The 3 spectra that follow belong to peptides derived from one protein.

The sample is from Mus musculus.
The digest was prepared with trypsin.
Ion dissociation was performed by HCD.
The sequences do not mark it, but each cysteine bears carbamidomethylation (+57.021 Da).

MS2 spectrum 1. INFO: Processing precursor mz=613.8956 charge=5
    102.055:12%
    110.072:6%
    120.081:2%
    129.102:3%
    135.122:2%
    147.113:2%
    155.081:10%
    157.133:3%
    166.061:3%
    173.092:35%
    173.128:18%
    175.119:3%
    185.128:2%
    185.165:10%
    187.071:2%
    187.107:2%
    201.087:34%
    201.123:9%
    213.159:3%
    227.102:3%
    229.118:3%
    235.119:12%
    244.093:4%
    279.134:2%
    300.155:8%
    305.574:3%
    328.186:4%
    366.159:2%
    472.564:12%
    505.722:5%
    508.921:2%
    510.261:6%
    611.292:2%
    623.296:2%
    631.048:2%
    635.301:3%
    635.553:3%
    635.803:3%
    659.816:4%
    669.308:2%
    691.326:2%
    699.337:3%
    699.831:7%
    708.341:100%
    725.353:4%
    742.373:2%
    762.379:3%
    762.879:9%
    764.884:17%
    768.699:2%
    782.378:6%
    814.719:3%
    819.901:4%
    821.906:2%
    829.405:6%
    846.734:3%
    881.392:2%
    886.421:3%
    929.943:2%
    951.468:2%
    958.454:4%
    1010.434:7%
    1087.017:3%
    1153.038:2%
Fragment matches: 175.119 (y1), 725.353 (y7), 782.378 (y8), 659.816 (y13++), 708.341 (y14++), 472.564 (y14+++), 764.884 (y15++), 829.405 (y16++), 886.421 (y17++), 929.943 (y18++), 958.454 (y19++), 1087.017 (y22++), 768.699 (y23+++), 846.734 (y25+++), 201.087 (b2), 300.155 (b3), 762.379 (b7), 699.337 (y14-H2O++), 699.831 (y14-NH3++), 173.092 (a2), 155.081 (PG internal), 185.165 (VI-CO internal), 187.071 (EG internal), 201.123 (EV-CO internal), 213.159 (VI internal), 229.118 (EV internal), 235.119 (PH internal), 244.093 (NE internal), 328.186 (VID internal), 366.159 (PHM internal), 623.296 (PHMSGL internal), 102.055 (imm(E)), 110.072 (imm(H))
Putative peptide: AEVIDPHMSGLGSNEIPGREGHGGSAYATR, probability 0.99

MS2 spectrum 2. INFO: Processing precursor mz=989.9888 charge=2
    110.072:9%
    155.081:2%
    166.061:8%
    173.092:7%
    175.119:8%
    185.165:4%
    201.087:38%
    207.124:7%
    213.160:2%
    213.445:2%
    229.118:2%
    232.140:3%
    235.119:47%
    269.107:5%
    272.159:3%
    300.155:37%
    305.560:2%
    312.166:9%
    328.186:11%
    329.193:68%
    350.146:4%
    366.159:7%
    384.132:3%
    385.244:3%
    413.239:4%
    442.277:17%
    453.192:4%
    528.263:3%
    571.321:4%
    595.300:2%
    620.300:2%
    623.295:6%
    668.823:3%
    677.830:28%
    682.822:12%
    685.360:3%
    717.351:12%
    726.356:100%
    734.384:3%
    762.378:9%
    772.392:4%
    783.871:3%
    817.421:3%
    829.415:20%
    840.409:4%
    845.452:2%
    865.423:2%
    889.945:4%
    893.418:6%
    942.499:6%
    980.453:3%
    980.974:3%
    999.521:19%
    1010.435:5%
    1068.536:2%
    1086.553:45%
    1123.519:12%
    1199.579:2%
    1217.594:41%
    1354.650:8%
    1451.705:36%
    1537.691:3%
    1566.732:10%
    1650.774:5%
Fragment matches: 175.119 (y1), 232.140 (y2), 329.193 (y3), 442.277 (y4), 571.321 (y5), 685.360 (y6), 772.392 (y7), 829.415 (y8), 942.499 (y9), 999.521 (y10), 1086.553 (y11), 1217.594 (y12), 1354.650 (y13), 677.830 (y13++), 1451.705 (y14), 726.356 (y14++), 1566.732 (y15), 783.871 (y15++), 840.409 (y16++), 889.945 (y17++), 201.087 (b2), 300.155 (b3), 413.239 (b4), 528.263 (b5), 762.378 (b7), 893.418 (b8), 980.453 (b9), 1537.691 (b15), 1650.774 (b16), 312.166 (y3-NH3), 1068.536 (y11-H2O), 1199.579 (y12-H2O), 668.823 (y13-H2O++), 717.351 (y14-H2O++), 173.092 (a2), 272.159 (a3), 385.244 (a4), 734.384 (a7), 865.423 (a8), 980.974 (precursor-H2O++), 155.081 (PG internal), 185.165 (VI-CO internal), 207.124 (PH-CO internal), 213.160 (VI internal), 229.118 (EV internal), 235.119 (PH internal), 269.107 (HM internal), 328.186 (VID internal), 350.146 (DPH internal), 366.159 (PHM internal), 453.192 (PHMS internal), 623.295 (PHMSGL internal), 110.072 (imm(H))
Putative peptide: AEVIDPHMSGLGSNEIPGR, probability 0.99

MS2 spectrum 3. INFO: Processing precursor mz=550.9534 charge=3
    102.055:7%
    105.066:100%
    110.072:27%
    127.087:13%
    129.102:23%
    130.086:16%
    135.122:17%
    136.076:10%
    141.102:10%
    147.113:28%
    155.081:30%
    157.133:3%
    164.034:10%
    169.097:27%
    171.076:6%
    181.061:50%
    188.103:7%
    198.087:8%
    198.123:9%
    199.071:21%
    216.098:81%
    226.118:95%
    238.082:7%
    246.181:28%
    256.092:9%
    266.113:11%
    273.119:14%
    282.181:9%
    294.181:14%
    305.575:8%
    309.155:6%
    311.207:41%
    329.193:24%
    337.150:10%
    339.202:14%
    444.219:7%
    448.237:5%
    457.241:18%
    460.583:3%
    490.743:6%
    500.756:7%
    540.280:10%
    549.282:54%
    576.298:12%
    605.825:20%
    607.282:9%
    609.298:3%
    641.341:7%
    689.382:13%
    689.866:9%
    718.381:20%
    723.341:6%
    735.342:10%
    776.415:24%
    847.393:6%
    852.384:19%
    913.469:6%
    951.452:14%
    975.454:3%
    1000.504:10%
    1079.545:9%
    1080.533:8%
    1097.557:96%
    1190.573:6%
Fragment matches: 147.113 (y1), 246.181 (y2), 576.298 (y5), 689.382 (y6), 776.415 (y7), 913.469 (y8), 457.241 (y8++), 1000.504 (y9), 500.756 (y9++), 1097.557 (y10), 549.282 (y10++), 605.825 (y11++), 641.341 (y12++), 689.866 (y13++), 718.381 (y14++), 216.098 (b2), 273.119 (b3), 129.102 (y1-H2O), 130.086 (y1-NH3), 448.237 (y8-H2O++), 1079.545 (y10-H2O), 1080.533 (y10-NH3), 540.280 (y10-H2O++), 198.087 (b2-H2O), 199.071 (b2-NH3), 256.092 (b3-NH3), 188.103 (a2), 127.087 (GP-CO internal), 141.102 (PA-CO internal), 155.081 (GP internal), 169.097 (PA internal), 226.118 (GPA internal), 282.181 (PAL internal), 339.202 (GPAL internal), 609.298 (PSHSLS internal), 102.055 (imm(E)), 110.072 (imm(H))
Putative peptide: SQGPALPSHSLSNEVK, probability 0.99

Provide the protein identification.
Matrix extracellular phosphoglycoprotein (Mepe, Q8K4L6).

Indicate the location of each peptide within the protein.
AEVIDPHMSGLGSNEIPGR (225-243), AEVIDPHMSGLGSNEIPGREGHGGSAYATR (225-254), SQGPALPSHSLSNEVK (366-381).

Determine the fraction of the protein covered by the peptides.
10% of the sequence (46 out of 441 residues).